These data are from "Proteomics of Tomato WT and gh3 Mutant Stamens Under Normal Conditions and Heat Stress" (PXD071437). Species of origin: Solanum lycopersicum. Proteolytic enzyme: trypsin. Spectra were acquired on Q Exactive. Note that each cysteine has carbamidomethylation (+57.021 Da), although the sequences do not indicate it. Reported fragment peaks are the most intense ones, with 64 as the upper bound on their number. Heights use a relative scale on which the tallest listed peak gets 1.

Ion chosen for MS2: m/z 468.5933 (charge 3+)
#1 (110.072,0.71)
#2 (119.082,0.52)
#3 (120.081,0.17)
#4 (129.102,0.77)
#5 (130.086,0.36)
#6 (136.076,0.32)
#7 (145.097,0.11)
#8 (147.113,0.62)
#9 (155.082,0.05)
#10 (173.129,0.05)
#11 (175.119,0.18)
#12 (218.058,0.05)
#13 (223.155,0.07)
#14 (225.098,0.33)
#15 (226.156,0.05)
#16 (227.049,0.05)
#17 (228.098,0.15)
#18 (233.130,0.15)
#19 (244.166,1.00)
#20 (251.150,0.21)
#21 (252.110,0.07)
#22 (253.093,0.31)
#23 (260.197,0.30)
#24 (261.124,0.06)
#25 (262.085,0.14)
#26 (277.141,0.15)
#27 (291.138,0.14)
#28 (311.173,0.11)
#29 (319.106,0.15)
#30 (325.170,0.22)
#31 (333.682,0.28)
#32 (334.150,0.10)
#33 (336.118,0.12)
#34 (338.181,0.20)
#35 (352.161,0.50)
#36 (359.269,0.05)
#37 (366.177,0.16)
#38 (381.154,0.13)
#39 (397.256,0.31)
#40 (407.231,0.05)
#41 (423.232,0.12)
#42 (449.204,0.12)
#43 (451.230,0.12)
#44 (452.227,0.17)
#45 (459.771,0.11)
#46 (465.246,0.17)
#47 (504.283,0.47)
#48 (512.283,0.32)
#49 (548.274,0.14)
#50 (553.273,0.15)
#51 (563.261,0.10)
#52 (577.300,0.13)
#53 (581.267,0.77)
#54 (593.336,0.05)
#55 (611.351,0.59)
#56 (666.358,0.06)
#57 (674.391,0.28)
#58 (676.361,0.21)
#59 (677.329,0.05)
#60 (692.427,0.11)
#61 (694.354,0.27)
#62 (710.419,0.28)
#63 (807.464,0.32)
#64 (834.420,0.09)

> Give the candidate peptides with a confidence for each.
LSHNELVVDHLK
Conf.: 99%

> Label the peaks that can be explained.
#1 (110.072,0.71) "imm. H"
#2 (119.082,0.52) "?"
#3 (120.081,0.17) "?"
#4 (129.102,0.77) "y1-H2O"
#5 (130.086,0.36) "y1-NH3"
#6 (136.076,0.32) "?"
#7 (145.097,0.11) "?"
#8 (147.113,0.62) "y1"
#9 (155.082,0.05) "?"
#10 (173.129,0.05) "a2"
#11 (175.119,0.18) "?"
#12 (218.058,0.05) "?"
#13 (223.155,0.07) "?"
#14 (225.098,0.33) "?"
#15 (226.156,0.05) "?"
#16 (227.049,0.05) "?"
#17 (228.098,0.15) "?"
#18 (233.130,0.15) "?"
#19 (244.166,1.00) "?"
#20 (251.150,0.21) "?"
#21 (252.110,0.07) "?"
#22 (253.093,0.31) "?"
#23 (260.197,0.30) "y2"
#24 (261.124,0.06) "?"
#25 (262.085,0.14) "?"
#26 (277.141,0.15) "?"
#27 (291.138,0.14) "b5²⁺"
#28 (311.173,0.11) "?"
#29 (319.106,0.15) "?"
#30 (325.170,0.22) "?"
#31 (333.682,0.28) "?"
#32 (334.150,0.10) "?"
#33 (336.118,0.12) "?"
#34 (338.181,0.20) "b3"
#35 (352.161,0.50) "internal VDH"
#36 (359.269,0.05) "?"
#37 (366.177,0.16) "internal DHL"
#38 (381.154,0.13) "internal HNE"
#39 (397.256,0.31) "y3"
#40 (407.231,0.05) "?"
#41 (423.232,0.12) "?"
#42 (449.204,0.12) "?"
#43 (451.230,0.12) "internal VVDH"
#44 (452.227,0.17) "b4"
#45 (459.771,0.11) "?"
#46 (465.246,0.17) "internal VDHL"
#47 (504.283,0.47) "?"
#48 (512.283,0.32) "y4"
#49 (548.274,0.14) "?"
#50 (553.273,0.15) "a5"
#51 (563.261,0.10) "b5-H2O"
#52 (577.300,0.13) "?"
#53 (581.267,0.77) "b5"
#54 (593.336,0.05) "y5-H2O"
#55 (611.351,0.59) "y5"
#56 (666.358,0.06) "a6"
#57 (674.391,0.28) "?"
#58 (676.361,0.21) "?"
#59 (677.329,0.05) "b6-NH3"
#60 (692.427,0.11) "?"
#61 (694.354,0.27) "b6"
#62 (710.419,0.28) "y6"
#63 (807.464,0.32) "?"
#64 (834.420,0.09) "?"

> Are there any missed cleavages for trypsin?
No missed sites.

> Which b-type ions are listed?
b3, b4, b5 and b6.

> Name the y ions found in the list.
y1, y2, y3, y4, y5 and y6.